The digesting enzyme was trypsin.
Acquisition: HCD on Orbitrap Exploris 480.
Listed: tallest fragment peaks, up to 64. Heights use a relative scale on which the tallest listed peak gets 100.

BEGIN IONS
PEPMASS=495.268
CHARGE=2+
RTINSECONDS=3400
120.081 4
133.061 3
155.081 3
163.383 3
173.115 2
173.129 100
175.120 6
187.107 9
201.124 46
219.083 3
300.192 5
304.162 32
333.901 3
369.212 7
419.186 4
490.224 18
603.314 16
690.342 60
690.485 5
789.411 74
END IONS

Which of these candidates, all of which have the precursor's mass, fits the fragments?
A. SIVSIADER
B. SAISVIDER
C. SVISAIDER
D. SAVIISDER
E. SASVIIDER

A; SIVSIADER. b and y ions matched to peaks: 9 for A, 3 for B, 7 for C, 3 for D and 3 for E.

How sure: 0.99
Fragment ions: 173.129 a2; 789.411 y7; 690.342 y6; 201.124 b2; 304.162 y2; 490.224 y4; 603.314 y5; 187.107 internal-VS; 369.212 b4-18; 175.120 y1; 300.192 b3; 419.186 y3